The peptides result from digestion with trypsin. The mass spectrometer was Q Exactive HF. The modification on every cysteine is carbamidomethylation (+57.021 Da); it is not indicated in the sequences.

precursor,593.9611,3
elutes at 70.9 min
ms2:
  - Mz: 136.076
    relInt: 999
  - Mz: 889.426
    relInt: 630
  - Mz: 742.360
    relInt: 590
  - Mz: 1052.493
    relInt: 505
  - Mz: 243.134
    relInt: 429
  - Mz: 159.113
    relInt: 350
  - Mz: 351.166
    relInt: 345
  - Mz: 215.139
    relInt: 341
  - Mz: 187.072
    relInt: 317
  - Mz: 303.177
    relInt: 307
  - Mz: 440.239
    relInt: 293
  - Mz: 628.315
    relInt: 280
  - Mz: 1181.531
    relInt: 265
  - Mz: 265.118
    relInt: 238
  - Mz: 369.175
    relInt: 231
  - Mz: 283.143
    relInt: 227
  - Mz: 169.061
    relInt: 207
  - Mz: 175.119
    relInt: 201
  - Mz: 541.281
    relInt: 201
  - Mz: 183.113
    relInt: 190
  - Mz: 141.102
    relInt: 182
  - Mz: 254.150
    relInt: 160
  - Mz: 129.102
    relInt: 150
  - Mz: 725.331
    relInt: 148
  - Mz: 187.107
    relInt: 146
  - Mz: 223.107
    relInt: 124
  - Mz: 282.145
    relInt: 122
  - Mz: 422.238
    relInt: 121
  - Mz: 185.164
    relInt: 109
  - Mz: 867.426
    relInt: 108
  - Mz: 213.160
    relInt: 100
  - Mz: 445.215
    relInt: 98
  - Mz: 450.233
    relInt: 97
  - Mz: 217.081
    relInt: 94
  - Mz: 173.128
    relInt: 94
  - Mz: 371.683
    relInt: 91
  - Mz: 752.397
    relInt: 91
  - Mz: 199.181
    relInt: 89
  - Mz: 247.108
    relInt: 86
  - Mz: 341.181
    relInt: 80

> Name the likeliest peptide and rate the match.
1) EGLSVLEYFNSTHGAR (0.99)

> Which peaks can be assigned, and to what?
{"136.076": "Imm-Y", "889.426": "y8", "742.360": "y7", "1052.493": "y9", "243.134": "internal LE", "159.113": "internal SV-CO", "215.139": "internal LE-CO", "187.072": "b2", "303.177": "y3", "440.239": "y4", "628.315": "y6", "1181.531": "y10", "369.175": "b4-H2O", "169.061": "b2-H2O", "175.119": "y1", "541.281": "y5", "725.331": "y7-NH3", "187.107": "internal SV", "282.145": "b3-H2O", "185.164": "internal VL-CO", "213.160": "internal VL", "445.215": "y8²⁺", "371.683": "y7²⁺"}

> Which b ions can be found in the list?
b2.